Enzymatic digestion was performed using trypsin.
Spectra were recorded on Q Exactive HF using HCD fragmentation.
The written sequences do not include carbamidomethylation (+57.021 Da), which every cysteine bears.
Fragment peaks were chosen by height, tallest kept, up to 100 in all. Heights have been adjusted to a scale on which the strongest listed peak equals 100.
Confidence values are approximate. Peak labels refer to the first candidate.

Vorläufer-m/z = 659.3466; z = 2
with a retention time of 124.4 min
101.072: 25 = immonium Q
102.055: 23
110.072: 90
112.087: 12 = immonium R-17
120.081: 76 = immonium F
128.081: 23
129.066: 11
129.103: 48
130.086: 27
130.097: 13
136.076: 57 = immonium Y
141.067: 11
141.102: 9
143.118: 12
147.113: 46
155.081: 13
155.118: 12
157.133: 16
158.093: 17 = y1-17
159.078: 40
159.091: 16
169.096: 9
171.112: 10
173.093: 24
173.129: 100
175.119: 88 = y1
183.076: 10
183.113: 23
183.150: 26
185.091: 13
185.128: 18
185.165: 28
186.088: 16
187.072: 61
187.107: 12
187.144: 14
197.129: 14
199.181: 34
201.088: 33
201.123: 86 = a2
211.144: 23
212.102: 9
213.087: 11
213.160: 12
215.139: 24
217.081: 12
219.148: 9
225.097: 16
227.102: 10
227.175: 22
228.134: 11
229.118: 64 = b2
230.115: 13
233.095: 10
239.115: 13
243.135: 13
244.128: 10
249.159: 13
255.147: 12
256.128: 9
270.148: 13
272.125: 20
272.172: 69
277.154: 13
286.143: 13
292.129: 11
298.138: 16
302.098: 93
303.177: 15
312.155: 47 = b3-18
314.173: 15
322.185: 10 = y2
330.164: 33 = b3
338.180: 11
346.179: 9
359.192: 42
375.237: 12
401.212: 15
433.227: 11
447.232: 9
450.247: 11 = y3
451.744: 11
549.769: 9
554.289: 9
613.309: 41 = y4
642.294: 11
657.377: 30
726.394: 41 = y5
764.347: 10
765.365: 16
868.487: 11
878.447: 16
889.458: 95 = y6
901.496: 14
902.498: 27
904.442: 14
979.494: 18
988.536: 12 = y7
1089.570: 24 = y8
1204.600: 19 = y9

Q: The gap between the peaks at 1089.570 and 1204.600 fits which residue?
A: The peaks are 115.030 apart, matching aspartate (D) with residue mass 115.027.

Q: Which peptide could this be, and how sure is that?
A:
1. IDTVYLYQFR: 0.99